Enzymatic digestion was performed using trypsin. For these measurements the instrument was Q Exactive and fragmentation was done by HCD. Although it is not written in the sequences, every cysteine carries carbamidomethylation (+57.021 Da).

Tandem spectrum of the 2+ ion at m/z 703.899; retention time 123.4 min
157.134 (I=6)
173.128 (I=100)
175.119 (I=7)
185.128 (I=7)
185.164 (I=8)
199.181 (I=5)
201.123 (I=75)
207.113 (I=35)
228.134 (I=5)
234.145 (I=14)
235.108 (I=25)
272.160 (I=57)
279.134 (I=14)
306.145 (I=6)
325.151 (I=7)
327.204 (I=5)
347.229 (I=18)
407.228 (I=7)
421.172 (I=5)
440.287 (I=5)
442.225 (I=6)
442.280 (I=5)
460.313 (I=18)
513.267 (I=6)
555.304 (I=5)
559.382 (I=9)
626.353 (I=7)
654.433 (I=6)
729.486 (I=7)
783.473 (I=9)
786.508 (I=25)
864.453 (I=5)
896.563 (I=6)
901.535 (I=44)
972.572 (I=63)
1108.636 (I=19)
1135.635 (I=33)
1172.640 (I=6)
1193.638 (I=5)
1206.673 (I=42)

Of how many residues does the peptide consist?
The peptide has 14 residues.

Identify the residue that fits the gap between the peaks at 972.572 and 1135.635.
Gap: 163.063 | Match: tyrosine (Y) | Residue mass: 163.063

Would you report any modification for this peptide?
No, none.

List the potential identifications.
* SIAYADGGLVILSK - 99%

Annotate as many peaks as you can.
234.145 y2
347.229 y3
460.313 y4
559.382 y5
729.486 y7
786.508 y8
901.535 y9
972.572 y10
1135.635 y11
1206.673 y12
201.123 b2
272.160 b3
173.128 a2
157.134 internal IA-CO
185.128 internal IA
207.113 internal AY-CO
228.134 internal GGL
235.108 internal AY
306.145 internal AYA
327.204 internal GGLV
421.172 internal AYAD